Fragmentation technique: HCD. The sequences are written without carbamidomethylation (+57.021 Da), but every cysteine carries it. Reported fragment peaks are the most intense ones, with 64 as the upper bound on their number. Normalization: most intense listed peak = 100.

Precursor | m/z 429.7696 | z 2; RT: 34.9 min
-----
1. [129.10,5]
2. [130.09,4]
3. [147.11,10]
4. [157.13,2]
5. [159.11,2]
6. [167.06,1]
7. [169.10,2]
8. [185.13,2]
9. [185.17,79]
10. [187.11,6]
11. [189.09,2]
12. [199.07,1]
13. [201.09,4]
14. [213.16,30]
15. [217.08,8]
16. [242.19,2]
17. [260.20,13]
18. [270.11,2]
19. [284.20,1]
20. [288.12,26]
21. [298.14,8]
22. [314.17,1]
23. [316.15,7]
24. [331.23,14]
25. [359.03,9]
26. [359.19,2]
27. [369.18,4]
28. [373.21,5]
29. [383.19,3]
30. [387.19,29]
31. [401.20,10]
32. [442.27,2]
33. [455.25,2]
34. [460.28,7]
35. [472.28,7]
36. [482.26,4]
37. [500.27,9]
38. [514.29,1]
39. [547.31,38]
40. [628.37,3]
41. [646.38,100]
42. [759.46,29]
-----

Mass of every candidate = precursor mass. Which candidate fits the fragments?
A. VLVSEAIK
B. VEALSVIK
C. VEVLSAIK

A - VLVSEAIK. Matched ions (b and y): 8 for A, 4 for B and 4 for C.

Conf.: 99%
What each peak is:
- 129.10: y1-H2O
- 130.09: y1-NH3
- 147.11: y1
- 159.11: internal VS-CO
- 169.10: internal VS-H2O
- 185.17: a2
- 187.11: internal VS
- 189.09: internal SE-CO
- 199.07: internal SE-H2O
- 201.09: internal EA
- 213.16: b2
- 217.08: internal SE
- 242.19: y2-H2O
- 260.20: y2
- 270.11: internal SEA-H2O
- 288.12: internal SEA
- 298.14: internal VSE-H2O
- 314.17: internal EAI
- 316.15: internal VSE
- 331.23: y3
- 387.19: internal VSEA
- 401.20: internal SEAI
- 442.27: y4-H2O
- 460.28: y4
- 547.31: y5
- 628.37: y6-H2O
- 646.38: y6
- 759.46: y7